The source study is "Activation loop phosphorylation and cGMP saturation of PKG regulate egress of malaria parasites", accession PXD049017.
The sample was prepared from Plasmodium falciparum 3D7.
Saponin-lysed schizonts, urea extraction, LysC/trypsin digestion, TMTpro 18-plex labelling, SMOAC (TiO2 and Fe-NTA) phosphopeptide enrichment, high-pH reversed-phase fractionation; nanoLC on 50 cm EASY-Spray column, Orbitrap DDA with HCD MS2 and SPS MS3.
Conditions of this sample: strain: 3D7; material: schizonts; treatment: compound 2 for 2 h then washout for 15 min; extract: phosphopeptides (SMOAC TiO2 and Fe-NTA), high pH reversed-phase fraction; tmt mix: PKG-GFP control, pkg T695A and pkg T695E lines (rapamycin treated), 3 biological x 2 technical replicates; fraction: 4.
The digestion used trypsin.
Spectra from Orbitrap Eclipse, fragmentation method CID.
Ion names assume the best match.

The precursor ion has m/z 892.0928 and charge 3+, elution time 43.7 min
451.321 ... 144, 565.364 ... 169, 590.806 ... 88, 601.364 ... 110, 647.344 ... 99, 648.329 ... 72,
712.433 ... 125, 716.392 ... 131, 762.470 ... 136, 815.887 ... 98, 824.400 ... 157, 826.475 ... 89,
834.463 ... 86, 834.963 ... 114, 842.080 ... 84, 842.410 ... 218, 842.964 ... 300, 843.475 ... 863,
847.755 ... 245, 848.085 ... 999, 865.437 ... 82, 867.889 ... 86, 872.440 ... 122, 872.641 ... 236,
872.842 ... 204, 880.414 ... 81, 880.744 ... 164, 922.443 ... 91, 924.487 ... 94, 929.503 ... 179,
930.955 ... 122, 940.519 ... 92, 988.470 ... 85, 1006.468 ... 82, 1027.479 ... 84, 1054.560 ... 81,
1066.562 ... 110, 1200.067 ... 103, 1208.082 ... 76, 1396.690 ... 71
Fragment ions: y1 +K[TMTpro] = 451.32, y2 +N = 565.36, y3 +F = 712.43, y4 +N = 826.48, y5 +N = 940.52, y6 +N = 1054.56, y9 +NNN = 1396.69, y11++ +HN = 824.40, y13++ +NV = 930.96, y14++ +D = 988.47, b6 = 1027.48, b12++ = 867.89, y11-NH3++ = 815.89, y13-NH3++ = 922.44, b3-H3PO4 = 601.36, b4-H3PO4 = 716.39, b6-H3PO4 = 929.50, b7-H3PO4 = 1066.56, b8-H3PO4++ = 590.81, b15-H3PO4++ = 1006.47
Peptide: [TMTpro]-NVT[Phospho]DNVHNNNNNNNFNK[TMTpro]
Probability correct: 99%
PTMs: a TMTpro tag on the N-terminus, phosphorylation on T3 and a TMTpro tag on K17
Molecular formula: C95[13C]14H171N32[15N]4O40P
Calculated monoisotopic mass: 2673.2542 Da
Precursor error: +0.9 ppm
Neutral mass: 2673.257 Da